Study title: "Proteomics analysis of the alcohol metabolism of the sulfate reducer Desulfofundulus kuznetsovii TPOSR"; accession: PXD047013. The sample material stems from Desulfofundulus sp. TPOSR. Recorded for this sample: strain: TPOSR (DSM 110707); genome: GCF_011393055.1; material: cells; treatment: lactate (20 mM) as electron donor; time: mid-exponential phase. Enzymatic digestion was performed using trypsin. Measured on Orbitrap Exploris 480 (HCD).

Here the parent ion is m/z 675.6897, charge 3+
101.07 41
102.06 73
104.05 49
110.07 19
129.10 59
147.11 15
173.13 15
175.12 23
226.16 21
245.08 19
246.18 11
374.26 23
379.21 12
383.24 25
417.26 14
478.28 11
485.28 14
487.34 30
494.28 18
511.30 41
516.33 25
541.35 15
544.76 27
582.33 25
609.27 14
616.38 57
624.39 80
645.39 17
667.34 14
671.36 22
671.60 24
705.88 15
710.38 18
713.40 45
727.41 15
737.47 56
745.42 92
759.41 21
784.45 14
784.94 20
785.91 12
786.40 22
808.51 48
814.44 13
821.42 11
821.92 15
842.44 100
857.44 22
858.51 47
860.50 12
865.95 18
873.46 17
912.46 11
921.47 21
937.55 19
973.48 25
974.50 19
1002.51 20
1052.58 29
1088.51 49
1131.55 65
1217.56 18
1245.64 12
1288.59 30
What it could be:
1. SIRIAGDEMDEAIIQHVK: 99%
Modified residues: none; Chemical formula: C86H145N25O29S; Calculated monoisotopic mass: 2024.0361 Da; Precursor mass error: +5.5 ppm; Cleavages seen: 12 of 17; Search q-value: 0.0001; Protein: Cell shape-determining protein MreB (mreB, A0A1M6FJQ7); Position in protein: 179-196; Precursor neutral mass: 2024.047 Da; Residues the ladder does not order: S1-A5, G6-D7
Peak identities: y1 (147.11) | y2 (246.18) | y3 (383.24) | y4 (511.30) | y5 (624.39) | y6 (737.47) | y7 (808.51) | y8 (937.55) | y9 (1052.58) | b5 (541.35) | b7 (713.40) | b8 (842.44) | b9 (973.48) | b10 (1088.51) | b10++ (544.76) | b11 (1217.56) | b11++ (609.27) | b12 (1288.59) | b15++ (821.92) | y1-H2O (129.10) | y4-NH3 (494.28) | a2 (173.13) | a8 (814.44) | internal DE (245.08) | internal IQH (379.21) | internal IQHV (478.28) | immonium Q (101.07) | immonium E (102.06) | immonium M (104.05) | immonium H (110.07)